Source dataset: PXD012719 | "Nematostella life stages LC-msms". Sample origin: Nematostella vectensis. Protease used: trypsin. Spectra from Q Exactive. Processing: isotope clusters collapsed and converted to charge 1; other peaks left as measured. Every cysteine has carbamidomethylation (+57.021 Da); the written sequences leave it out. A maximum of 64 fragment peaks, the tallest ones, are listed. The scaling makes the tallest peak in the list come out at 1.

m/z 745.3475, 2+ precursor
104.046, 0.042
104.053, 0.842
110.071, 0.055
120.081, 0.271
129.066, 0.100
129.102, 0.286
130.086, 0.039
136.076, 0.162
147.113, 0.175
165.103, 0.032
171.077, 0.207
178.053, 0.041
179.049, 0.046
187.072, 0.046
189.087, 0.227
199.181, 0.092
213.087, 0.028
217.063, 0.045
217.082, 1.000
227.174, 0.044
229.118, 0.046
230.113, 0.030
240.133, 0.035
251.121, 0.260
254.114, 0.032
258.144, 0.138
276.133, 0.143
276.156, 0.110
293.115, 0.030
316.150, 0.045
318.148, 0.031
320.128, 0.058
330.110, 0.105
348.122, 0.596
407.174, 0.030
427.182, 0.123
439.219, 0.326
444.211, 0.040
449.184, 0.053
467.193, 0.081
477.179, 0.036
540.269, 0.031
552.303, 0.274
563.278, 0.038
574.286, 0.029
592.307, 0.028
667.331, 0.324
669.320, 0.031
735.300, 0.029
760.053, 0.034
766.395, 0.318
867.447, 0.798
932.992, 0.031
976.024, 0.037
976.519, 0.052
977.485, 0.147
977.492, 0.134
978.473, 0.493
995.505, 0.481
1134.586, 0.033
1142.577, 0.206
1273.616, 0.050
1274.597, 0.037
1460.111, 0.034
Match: TDMFQTVDLYEK, 0.99
Monoisotopic mass: 1488.6806 Da | Intensity explained: 80% | Neutral mass: 1488.680 Da | Stretches of unproven order: T1-D2
Peak annotations:
imm M 104.053
imm F 120.081
y1-H2O 129.102
y1-NH3 130.086
imm Y 136.076
y1 147.113
a2 189.087
b2 217.082
internal DL 229.118
internal QT 230.113
y2-H2O 258.144
internal FQ 276.133
y2 276.156
internal YE 293.115
internal TVD 316.150
a3 320.128
b3-H2O 330.110
b3 348.122
internal MFQ 407.174
y3 439.219
internal QTVD 444.211
b4-H2O 477.179
y4 552.303
y9-NH3++ 563.278
y5 667.331
y6 766.395
y7 867.447
y8-H2O 977.492
y8-NH3 978.473
y8 995.505
y9 1142.577
y10 1273.616